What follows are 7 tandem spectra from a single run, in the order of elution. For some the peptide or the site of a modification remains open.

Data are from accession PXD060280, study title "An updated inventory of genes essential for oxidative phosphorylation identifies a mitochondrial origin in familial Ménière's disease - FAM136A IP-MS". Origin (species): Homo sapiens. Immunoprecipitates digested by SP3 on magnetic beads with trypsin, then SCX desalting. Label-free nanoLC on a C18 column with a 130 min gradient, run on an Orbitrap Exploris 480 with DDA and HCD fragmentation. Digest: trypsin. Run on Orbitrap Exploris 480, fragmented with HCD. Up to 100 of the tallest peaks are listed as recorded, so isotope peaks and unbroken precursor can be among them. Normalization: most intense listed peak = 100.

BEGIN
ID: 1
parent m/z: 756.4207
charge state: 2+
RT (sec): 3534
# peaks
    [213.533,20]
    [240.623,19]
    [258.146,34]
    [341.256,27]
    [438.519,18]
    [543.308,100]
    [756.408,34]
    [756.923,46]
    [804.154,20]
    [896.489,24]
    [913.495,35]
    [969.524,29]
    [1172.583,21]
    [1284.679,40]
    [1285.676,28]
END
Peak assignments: y5 543.31, y11 1284.68, y8 913.50, y2-H2O 258.15, b8 969.52, y11 iso1 1285.68, b3 341.26, y8-NH3 896.49
Best candidate: KVIEEQLEPAVEK, probable, 90%

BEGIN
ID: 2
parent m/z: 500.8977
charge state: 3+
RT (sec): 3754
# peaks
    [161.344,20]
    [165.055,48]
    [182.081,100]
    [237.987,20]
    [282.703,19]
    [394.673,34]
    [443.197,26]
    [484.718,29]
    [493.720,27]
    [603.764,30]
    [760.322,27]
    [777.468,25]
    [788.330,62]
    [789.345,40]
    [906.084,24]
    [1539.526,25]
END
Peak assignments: y1 182.08, b6 788.33, b6²⁺ 394.67, b10²⁺ 603.76, b8-H2O²⁺ 484.72, b8²⁺ 493.72, b7²⁺ 443.20
Best candidate: YRDSHEPTYGIY, probable, 90%

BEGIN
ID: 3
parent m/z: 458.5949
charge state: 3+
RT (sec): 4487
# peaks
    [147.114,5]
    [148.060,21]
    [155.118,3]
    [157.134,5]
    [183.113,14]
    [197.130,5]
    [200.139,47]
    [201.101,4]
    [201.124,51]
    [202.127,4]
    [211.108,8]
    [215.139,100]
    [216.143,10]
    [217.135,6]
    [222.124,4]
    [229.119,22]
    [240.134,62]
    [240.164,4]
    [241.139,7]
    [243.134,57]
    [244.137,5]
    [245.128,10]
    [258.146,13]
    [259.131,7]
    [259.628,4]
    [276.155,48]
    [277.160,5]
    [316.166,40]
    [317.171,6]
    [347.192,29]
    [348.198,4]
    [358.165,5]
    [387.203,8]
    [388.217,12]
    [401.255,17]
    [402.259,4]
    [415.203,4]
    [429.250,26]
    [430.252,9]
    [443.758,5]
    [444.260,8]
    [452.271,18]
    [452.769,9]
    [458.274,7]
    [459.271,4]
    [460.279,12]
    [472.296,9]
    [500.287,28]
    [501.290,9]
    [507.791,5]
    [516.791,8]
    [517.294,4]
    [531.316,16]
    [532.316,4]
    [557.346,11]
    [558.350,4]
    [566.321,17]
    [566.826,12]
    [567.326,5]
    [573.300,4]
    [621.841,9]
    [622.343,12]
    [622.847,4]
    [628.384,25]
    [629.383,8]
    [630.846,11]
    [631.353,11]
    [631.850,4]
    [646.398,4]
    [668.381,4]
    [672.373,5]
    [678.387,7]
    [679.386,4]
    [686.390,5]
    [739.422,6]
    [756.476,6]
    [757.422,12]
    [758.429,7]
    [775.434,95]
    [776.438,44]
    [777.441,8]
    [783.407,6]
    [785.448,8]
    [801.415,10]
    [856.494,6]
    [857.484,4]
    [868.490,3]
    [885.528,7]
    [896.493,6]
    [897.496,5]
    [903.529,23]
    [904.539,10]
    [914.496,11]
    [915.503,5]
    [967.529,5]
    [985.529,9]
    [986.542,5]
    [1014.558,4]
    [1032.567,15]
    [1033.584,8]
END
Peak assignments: a2 215.14, y7 775.43, b2 243.13, internal EV-CO 201.12, y2 276.16, internal AK 200.14, y7 iso1 776.44, internal PFA 316.17, y3 347.19, internal PFAIA 500.29, internal PFAI 429.25, internal PFAIAK 628.38, y8 903.53, internal EV 229.12, y1 148.06, y8²⁺ 452.27, y10²⁺ 566.32, y5 531.32, y9 1032.57, y2-H2O 258.15, y10²⁺ iso1 566.83, y4 460.28, y7²⁺ 388.22, y7-H2O 757.42, y11-H2O²⁺ iso1 622.34, b8 914.50, y11²⁺ 630.85, y11²⁺ iso1 631.35, internal PF 245.13, a2 iso1 216.14, y8 iso1 904.54, y11-H2O²⁺ 621.84, y8²⁺ iso1 452.77, internal PFAIA iso1 501.29, internal PFAI iso1 430.25, y9²⁺ 516.79, internal PFAIAK iso1 629.38, y7 iso2 777.44, internal KPFA 444.26, internal EV-H2O 211.11, y6 678.39, y7-H2O iso1 758.43, y8-H2O 885.53, y2-NH3 259.13, internal PF-CO 217.14, internal PFA iso1 317.17, b8-H2O 896.49, b8 iso1 915.50, y2 iso1 277.16, b8-H2O iso1 897.50, y10²⁺ iso2 567.33, y8-NH3²⁺ 443.76, b2 iso1 244.14, y9-H2O²⁺ 507.79, y4-NH3²⁺ 222.12, y11²⁺ iso2 631.85, y9²⁺ iso1 517.29, internal EV-CO iso1 202.13, y6 iso1 679.39, y3 iso1 348.20, y5 iso1 532.32, y11-H2O²⁺ iso2 622.85, y9-H2O 1014.56
Best candidate: IEVEKPFAIAKE, confident, 99%

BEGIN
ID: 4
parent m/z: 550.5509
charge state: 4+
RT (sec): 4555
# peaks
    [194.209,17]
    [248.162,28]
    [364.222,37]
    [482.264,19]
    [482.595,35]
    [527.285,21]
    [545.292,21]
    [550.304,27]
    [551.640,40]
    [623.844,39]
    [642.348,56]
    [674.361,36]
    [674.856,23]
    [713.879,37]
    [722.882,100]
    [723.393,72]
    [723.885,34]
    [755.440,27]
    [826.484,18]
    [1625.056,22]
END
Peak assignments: y13²⁺ 722.88, b6 642.35, y11²⁺ 623.84, y13-H2O²⁺ 713.88, y12²⁺ 674.36, y2 248.16, b7 755.44, b5-H2O 527.29, b5 545.29, y13³⁺ 482.26
Best candidate: LSTKDPLPTIASREEIEATK, probable, 90%

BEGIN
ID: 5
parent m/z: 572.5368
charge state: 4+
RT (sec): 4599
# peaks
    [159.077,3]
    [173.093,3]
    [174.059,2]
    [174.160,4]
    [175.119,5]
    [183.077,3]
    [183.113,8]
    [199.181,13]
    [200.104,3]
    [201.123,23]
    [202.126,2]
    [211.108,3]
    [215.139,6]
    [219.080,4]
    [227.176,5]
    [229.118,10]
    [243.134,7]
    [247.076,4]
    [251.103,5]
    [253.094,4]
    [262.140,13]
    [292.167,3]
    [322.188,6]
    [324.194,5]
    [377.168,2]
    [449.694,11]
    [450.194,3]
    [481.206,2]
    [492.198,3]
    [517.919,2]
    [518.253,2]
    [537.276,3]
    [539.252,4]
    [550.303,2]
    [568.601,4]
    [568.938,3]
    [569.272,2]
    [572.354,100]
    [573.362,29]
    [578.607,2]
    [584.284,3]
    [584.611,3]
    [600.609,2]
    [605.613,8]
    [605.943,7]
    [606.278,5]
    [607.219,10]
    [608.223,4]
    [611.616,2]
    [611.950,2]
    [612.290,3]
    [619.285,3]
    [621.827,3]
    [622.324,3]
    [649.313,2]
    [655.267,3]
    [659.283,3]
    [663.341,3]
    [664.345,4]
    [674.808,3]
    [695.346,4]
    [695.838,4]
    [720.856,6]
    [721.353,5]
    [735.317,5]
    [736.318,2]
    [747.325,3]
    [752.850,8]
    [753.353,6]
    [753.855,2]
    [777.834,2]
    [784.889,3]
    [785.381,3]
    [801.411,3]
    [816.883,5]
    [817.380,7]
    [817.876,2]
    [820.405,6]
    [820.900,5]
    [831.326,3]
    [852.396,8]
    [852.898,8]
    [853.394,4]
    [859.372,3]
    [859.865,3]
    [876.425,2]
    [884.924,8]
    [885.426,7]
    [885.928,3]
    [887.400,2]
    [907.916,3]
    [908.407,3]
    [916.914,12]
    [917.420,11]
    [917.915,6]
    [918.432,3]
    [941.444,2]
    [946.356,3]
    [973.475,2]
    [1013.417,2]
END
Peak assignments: a2 201.12, y15²⁺ 916.91, y15²⁺ iso1 917.42, b2 229.12, y14²⁺ 852.40, y12²⁺ 752.85, y14²⁺ iso1 852.90, y15-CH4SO²⁺ 884.92, y15-CH4SO²⁺ iso1 885.43, y13²⁺ iso1 817.38, y14-CH4SO²⁺ 820.41, y2 322.19, y15²⁺ iso2 917.92, y12²⁺ iso1 753.35, y12-CH4SO²⁺ 720.86, y14-CH4SO²⁺ iso1 820.90, b3-H2O 324.19, y13²⁺ 816.88, y12-CH4SO²⁺ iso1 721.35, y1 175.12, y14²⁺ iso2 853.39, y5 664.35, y14³⁺ 568.60, y11²⁺ 695.35, y10²⁺ iso1 622.32, y11-CH4SO²⁺ 663.34, y14³⁺ iso1 568.94, y13-CH4SO²⁺ 784.89, y10²⁺ 621.83, b2-H2O 211.11, y15-CH4SO²⁺ iso2 885.93, y6 801.41, y15-H2O²⁺ 907.92, y15³⁺ iso1 611.95, y4 550.30, y15³⁺ 611.62, y16³⁺ 649.31, y12²⁺ iso2 753.86, y13²⁺ iso2 817.88, y16²⁺ 973.48, y14³⁺ iso2 569.27, a2 iso1 202.13
Best candidate: EVLLEAQDM[Oxidation]AVRDHNVEFR, confident, 99%

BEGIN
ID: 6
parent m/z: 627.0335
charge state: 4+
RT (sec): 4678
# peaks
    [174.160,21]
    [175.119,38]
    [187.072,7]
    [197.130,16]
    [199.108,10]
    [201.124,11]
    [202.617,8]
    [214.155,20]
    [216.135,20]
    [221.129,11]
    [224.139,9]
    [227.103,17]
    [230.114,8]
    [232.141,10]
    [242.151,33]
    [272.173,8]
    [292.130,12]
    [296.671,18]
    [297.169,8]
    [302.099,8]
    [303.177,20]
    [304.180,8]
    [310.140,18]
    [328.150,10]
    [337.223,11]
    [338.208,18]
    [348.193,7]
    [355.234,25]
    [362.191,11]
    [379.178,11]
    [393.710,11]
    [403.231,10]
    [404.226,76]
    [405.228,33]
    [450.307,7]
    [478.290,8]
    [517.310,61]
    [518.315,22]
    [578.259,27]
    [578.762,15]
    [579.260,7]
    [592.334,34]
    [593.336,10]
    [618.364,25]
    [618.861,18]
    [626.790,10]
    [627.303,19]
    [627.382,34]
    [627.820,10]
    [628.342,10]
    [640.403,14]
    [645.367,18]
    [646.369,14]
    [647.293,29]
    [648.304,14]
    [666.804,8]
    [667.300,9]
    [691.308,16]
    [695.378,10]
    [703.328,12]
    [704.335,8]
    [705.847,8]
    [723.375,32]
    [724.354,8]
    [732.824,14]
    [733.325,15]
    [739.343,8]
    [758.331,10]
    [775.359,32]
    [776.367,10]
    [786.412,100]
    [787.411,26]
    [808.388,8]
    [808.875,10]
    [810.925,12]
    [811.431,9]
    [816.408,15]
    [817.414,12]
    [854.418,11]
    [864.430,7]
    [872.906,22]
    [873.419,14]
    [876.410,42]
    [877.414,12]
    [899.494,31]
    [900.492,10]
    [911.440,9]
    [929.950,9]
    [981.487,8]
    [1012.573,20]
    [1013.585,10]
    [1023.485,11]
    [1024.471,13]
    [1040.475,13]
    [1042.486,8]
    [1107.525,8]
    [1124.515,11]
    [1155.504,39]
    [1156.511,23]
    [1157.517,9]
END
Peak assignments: y7 876.41, b10 1155.50, y1 175.12, b5 592.33, b6 723.38, y6 775.36, y5 647.29, b10²⁺ 578.26, b10 iso1 1156.51, b5²⁺ 296.67, internal PET-H2O 310.14, b12²⁺ 691.31, b10²⁺ iso1 578.76, y12²⁺ 733.33, b13-H2O²⁺ 732.82, b9 1040.48, y7 iso1 877.41, y8 1023.49, y9 1124.52, b7 854.42, b6²⁺ 362.19, y6-H2O²⁺ 379.18, b5 iso1 593.34, y6-NH3 758.33, y6 iso1 776.37, y3 403.23, internal PET 328.15, a6 695.38, y11-NH3²⁺ 667.30, b8 911.44, b10 iso2 1157.52, internal GED 302.10, b4 478.29, b19³⁺ 739.34, y11-H2O²⁺ 666.80, b10²⁺ iso2 579.26
Best candidate: RHLANMMGEDPETFTQEDIDR, confident, 99%

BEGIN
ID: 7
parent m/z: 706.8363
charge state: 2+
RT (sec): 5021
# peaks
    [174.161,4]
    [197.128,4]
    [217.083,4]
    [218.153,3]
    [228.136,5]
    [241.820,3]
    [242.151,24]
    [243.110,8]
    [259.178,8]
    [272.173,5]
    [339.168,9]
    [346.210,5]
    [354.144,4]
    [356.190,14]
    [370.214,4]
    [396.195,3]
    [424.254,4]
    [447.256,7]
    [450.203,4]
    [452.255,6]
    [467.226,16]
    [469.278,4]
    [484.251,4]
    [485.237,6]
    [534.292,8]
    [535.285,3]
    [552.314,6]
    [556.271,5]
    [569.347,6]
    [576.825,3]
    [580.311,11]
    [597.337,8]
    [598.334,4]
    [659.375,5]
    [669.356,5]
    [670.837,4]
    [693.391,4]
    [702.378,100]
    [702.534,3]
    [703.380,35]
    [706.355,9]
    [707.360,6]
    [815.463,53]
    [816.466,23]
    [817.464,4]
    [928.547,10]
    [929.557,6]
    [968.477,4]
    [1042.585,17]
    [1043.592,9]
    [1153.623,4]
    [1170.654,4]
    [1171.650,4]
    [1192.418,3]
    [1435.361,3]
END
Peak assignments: none made
Best candidate: no confident match